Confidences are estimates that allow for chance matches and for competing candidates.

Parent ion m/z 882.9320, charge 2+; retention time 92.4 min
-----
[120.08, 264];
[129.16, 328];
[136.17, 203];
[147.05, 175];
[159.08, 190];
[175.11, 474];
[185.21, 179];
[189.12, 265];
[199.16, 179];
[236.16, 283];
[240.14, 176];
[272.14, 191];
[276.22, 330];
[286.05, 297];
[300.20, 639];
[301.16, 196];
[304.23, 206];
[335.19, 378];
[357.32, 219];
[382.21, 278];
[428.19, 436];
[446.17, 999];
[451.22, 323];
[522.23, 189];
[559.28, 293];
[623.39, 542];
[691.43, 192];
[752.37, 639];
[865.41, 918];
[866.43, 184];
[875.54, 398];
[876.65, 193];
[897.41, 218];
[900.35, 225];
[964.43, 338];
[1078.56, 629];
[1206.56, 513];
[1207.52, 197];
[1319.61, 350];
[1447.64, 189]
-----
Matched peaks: [(120.08, "imm(F)"), (175.11, "y1"), (286.05, "y2-H2O"), (304.23, "y2"), (428.19, "b3-H2O"), (446.17, "b3"), (451.22, "y3"), (522.23, "y4"), (559.28, "b4"), (623.39, "y5"), (752.37, "y6"), (865.41, "y7"), (866.43, "y7 13C"), (900.35, "b7"), (964.43, "y8"), (1078.56, "y9"), (1206.56, "y10"), (1207.52, "y10 13C"), (1319.61, "y11"), (1447.64, "y12")]
Rank 1: [Acetyl]-M[Oxidation]QQLQNVIETAFER
Confidence: almost certain, 99%
Modifications: acetylation on the N-terminus and oxidation on M1
Chemical formula: C75H121N21O26S
Mass error: -1.0 ppm
Precursor neutral mass: 1763.849 Da
Order not fixed by the main ion series: M1-Q2

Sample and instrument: The digesting enzyme was trypsin. Acquired on Orbitrap Fusion Lumos. Fragments were measured at unit resolution, so match them within 0.5 m/z.